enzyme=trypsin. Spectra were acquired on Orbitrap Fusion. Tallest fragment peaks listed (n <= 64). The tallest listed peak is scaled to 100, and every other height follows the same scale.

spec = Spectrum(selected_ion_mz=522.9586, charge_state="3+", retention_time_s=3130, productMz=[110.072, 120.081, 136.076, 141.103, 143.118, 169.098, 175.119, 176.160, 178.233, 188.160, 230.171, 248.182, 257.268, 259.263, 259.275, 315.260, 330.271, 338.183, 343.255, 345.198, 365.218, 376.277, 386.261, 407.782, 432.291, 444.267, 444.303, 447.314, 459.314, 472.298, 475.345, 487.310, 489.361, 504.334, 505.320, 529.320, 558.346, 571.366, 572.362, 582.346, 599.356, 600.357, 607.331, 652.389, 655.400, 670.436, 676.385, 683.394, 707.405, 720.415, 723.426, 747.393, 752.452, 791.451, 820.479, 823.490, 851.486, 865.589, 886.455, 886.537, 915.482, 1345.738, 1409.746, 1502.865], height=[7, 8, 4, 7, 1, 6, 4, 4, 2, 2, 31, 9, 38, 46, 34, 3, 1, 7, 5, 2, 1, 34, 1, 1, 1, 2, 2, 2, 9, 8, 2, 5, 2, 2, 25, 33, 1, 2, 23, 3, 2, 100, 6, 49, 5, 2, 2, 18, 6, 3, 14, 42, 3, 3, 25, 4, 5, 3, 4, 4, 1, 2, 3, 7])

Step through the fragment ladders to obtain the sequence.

Neutral mass 1565.854 Da (precursor m/z 522.9586, 3+).

y series, read from the C-terminus, beginning at water plus a proton (19.018):
y1 376.277: +357.259 = K(+229.16)
y2 505.320: +129.043 = E
y3 652.389: +147.069 = F
y4 723.426: +71.037 = A
y5 820.479: +97.053 = P
What remains between the final y ion and the whole peptide (MH+)? 746.38 = a stretch that the mass alone does not identify

Reading from the N-terminal end, the b series starts at a proton (1.007):
b1 343.255: +342.248 = L/I with the terminal +229.16
b2 472.298: +129.043 = E
b3 529.320: +57.022 = G
b4 600.357: +71.037 = A
b5 747.393: +147.036 = M(+15.99)
b7 915.482: +168.089 = a gap that may be A + P (this step gives no order)
The whole peptide (MH+ - H2O) lies 633.37 above the last b ion, matching a stretch that the mass alone does not identify

With a calculated mass of 1565.853 Da, (tmt)-LEGAM(ox)PAFEK(tmt) is the matched peptide. The mass differences alone cannot distinguish L from I.

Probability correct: 99%
Labelled peaks: {"376.277": "y1+", "505.320": "y2+", "652.389": "y3+", "723.426": "y4+", "820.479": "y5+", "343.255": "b1+", "472.298": "b2+", "529.320": "b3+", "600.357": "b4+", "747.393": "b5+", "915.482": "b7+", "487.310": "y2-H2O+", "582.346": "b4-H2O+", "683.394": "b5-CH4SO+", "851.486": "b7-CH4SO+", "315.260": "a1+", "444.303": "a2+", "572.362": "a4+", "141.103": "int PA-CO", "169.098": "int PA", "120.081": "F immonium", "230.171": "tag ion"}